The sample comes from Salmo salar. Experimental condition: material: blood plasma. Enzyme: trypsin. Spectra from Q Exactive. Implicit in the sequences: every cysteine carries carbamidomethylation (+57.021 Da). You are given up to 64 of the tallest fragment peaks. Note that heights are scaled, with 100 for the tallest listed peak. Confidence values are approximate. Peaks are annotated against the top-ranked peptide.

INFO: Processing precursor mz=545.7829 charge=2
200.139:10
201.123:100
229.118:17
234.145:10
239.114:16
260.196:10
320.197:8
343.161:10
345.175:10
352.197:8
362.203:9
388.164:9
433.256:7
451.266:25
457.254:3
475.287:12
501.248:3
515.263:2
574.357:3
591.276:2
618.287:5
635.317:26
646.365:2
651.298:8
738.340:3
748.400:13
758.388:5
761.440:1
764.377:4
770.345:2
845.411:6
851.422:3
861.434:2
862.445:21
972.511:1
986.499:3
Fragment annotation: 234.15 = y2+ +SK | 362.20 = y3+ +Q | 475.29 = y4+ +L | 635.32 = y5+ +C | 748.40 = y6+ +L | 862.45 = y7+ +N | 229.12 = b2+ +DI | 343.16 = b3+ +N | 345.18 = y3-NH3+ | 618.29 = y5-NH3+ | 845.41 = y7-NH3+ | 201.12 = a2+ | 388.16 = NLC internal | 501.25 = INLC internal | 515.26 = LCLQ internal
Ranked matches: {"DINLCLQSK": "very strong"}
Mods: only the fixed ones | Chemical formula: C45H79N13O16S | Monoisotopic mass: 1089.5488 Da | Precursor error: +2.2 ppm | Intensity explained: 66% | Bonds covered: 6 of 8 | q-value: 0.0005 | Protein match: Pentraxin family member (CRP, B5X672) | Residues: 84-92 | Taxon: Salmo salar | Precursor neutral mass: 1089.551 Da | Order taken from the database: D1-I2, S8-K9